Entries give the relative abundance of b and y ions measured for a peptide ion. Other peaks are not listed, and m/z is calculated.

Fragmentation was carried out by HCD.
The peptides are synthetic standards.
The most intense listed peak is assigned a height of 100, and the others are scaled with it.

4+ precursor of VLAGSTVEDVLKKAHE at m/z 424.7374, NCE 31
148.060:7.0 (y1)
213.160:23.0 (b2)
284.197:6.0 (b3)
285.119:22.0 (y2)
306.677:3.0 (y5++)
341.218:9.0 (b4)
356.156:11.0 (y3)
363.219:7.0 (y6++)
389.884:3.0 (y10+++)
412.753:20.0 (y7++)
428.250:2.0 (b5)
470.267:36.0 (y8++)
471.277:4.0 (b14+++)
484.251:20.0 (y4)
529.298:5.0 (b6)
534.788:100.0 (y9++)
584.322:43.0 (y10++)
612.346:24.0 (y5)
634.846:9.0 (y11++)
678.362:8.0 (y12++)
706.873:16.0 (y13++)
725.430:20.0 (y6)
742.391:6.0 (y14++)
824.499:5.0 (y7)
939.526:7.0 (y8)
1068.568:6.0 (y9)

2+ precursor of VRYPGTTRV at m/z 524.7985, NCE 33
256.177:5.0 (b2)
315.682:2.0 (y6++)
397.214:1.0 (y7++)
419.240:2.0 (b3)
466.259:6.0 (b8++)
475.264:100.0 (y8++)
516.293:3.0 (b4)
533.304:1.0 (y5)
573.314:1.0 (b5)
630.357:12.0 (y6)
674.362:2.0 (b6)
775.410:2.0 (b7)
793.420:10.0 (y7)

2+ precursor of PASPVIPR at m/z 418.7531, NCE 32
169.097:68.0 (b2)
175.119:12.0 (y1)
256.129:29.0 (b3)
272.172:27.0 (y2)
291.192:28.0 (y5++)
385.256:19.0 (y3)
484.324:25.0 (y4)
581.377:100.0 (y5)
668.409:98.0 (y6)
739.446:85.0 (y7)

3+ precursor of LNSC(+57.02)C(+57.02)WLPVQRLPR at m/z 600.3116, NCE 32
175.119:3.0 (y1)
228.134:15.0 (b2)
272.172:2.0 (y2)
315.166:8.0 (b3)
433.272:32.0 (y7++)
475.197:1.0 (b4)
489.814:18.0 (y8++)
582.854:33.0 (y9++)
662.869:49.0 (y10++)
742.884:31.0 (y11++)
786.400:100.0 (y12++)
843.422:48.0 (y13++)
865.537:4.0 (y7)

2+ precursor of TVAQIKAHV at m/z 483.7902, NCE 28
118.086:2.0 (y1)
201.123:53.0 (b2)
255.145:6.0 (y2)
272.160:8.0 (b3)
326.182:7.0 (y3)
348.214:4.0 (y6++)
383.732:59.0 (y7++)
400.219:6.0 (b4)
433.266:13.0 (y8++)
454.277:12.0 (y4)
567.361:20.0 (y5)
695.420:12.0 (y6)
712.435:3.0 (b7)
766.457:100.0 (y7)
849.494:2.0 (b8)

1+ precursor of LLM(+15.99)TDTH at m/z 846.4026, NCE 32
156.077:71.0 (y1)
227.175:25.0 (b2)
257.124:100.0 (y2)
372.151:43.0 (y3)
374.211:28.0 (b3)
473.199:71.0 (y4)
590.285:16.0 (b5)
620.234:40.0 (y5)
733.319:14.0 (y6)

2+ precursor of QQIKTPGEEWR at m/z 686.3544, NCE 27
175.119:6.9 (y1)
257.124:24.1 (b2)
361.198:24.1 (y2)
370.208:6.9 (b3)
490.241:3.4 (y3)
501.754:6.9 (y8++)
558.296:6.9 (y9++)
599.351:6.9 (b5)
622.325:20.7 (y10++)
676.305:6.9 (y5)
773.358:100.0 (y6)
874.405:51.7 (y7)
1002.500:37.9 (y8)
1011.511:3.4 (b9)
1115.584:27.6 (y9)

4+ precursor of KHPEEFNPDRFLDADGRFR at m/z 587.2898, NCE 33
175.119:21.0 (y1)
266.161:22.0 (b2)
268.159:100.0 (y4++)
322.187:4.0 (y2)
325.672:2.0 (y5++)
361.191:39.0 (y6++)
418.223:2.0 (y10+++)
535.310:4.0 (y4)
548.780:2.0 (y9++)
575.953:5.0 (y14+++)
618.968:6.0 (y15+++)
626.831:4.0 (y10++)
650.337:2.0 (y5)
661.982:8.0 (y16+++)
694.333:86.0 (y17+++)
721.374:2.0 (y6)
732.871:3.0 (y12++)
740.019:2.0 (y18+++)
789.892:2.0 (y13++)
836.401:1.0 (y7)
863.426:2.0 (y14++)
927.948:3.0 (y15++)
992.469:2.0 (y16++)